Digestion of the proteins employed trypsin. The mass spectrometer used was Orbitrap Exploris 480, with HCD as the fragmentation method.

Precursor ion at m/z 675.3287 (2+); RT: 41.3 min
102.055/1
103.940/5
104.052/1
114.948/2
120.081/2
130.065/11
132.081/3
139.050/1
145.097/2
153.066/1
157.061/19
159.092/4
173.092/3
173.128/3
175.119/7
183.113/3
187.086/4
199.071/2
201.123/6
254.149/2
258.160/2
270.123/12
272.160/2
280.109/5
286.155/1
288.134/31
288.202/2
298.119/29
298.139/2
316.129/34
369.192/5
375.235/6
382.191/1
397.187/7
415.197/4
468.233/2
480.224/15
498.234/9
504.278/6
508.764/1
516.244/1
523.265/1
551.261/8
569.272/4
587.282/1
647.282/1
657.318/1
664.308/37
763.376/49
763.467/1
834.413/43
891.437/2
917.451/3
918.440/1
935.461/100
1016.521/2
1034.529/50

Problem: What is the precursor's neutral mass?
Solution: Evaluating 2 × (m/z − 1.00728) gives 1348.643 Da.

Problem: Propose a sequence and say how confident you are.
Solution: EWVTAVC(+57.02)ESIR
Posterior probability: 0.99

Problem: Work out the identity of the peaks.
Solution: 102.055 = a1; 145.097 = internal-TA-28; 159.092 = imm. W; 173.092 = internal-TA; 173.128 = internal-VT-28; 175.119 = y1; 183.113 = internal-VT-18; 201.123 = internal-VT; 254.149 = internal-VTA-18; 258.160 = internal-WV-28; 272.160 = internal-VTA; 286.155 = internal-WV; 288.134 = a2; 288.202 = y2; 298.119 = b2-18; 316.129 = b2; 375.235 = y3; 382.191 = y6^2; 397.187 = b3-18; 415.197 = b3; 468.233 = y8^2; 498.234 = b4-18; 504.278 = y4; 508.764 = y9-18^2; 516.244 = b4; 569.272 = b5-18; 587.282 = b5; 647.282 = y5-17; 664.308 = y5; 763.376 = y6; 834.413 = y7; 917.451 = y8-18; 918.440 = y8-17; 935.461 = y8; 1016.521 = y9-18; 1034.529 = y9

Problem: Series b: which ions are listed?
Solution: b2, b3, b4 and b5.

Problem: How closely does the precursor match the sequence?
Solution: The calculated value is m/z 675.3295, and the resulting error is -1.3 ppm.

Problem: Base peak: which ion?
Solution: mz=935.461; ion=y8; description=the last 8 residues (TAVCESIR), charge 1+